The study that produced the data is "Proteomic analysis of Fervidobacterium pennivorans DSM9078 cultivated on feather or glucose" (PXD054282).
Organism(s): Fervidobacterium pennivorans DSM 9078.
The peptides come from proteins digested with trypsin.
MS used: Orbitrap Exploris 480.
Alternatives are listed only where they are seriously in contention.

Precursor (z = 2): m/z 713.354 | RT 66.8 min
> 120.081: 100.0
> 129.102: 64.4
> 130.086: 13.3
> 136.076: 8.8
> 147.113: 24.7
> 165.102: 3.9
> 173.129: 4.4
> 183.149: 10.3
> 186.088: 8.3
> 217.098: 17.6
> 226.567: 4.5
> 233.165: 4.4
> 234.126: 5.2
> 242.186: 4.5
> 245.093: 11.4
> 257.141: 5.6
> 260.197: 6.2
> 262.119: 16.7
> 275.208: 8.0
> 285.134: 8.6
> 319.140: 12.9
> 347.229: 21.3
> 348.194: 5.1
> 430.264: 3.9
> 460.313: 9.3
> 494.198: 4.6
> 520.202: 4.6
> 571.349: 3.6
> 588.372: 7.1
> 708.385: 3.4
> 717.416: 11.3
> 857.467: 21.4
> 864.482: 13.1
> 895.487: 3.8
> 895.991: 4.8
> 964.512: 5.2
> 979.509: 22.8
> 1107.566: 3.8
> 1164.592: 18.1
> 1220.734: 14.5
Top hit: FNGQDFEQISLK (prob. 99%)
Mods: none
Molecular formula: C64H96N16O21
Calculated mass: 1424.6936 Da
Backbone bonds with an ion: 10 of 11
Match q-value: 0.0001
Protein's organism: Fervidobacterium pennivorans
Observed mass: 1424.693 Da
Explained peaks:
* 147.113 = y(1)
* 260.197 = y(2)
* 347.229 = y(3)
* 460.313 = y(4)
* 588.372 = y(5)
* 717.416 = y(6)
* 864.482 = y(7)
* 979.509 = y(8)
* 1107.566 = y(9)
* 1164.592 = y(10)
* 262.119 = b(2)
* 319.140 = b(3)
* 129.102 = y(1)-H2O
* 130.086 = y(1)-NH3
* 242.186 = y(2)-H2O
* 571.349 = y(5)-NH3
* 245.093 = b(2)-NH3
* 234.126 = a(2)
* 186.088 = int. GQ
* 520.202 = int. QDFE
* 120.081 = immonium F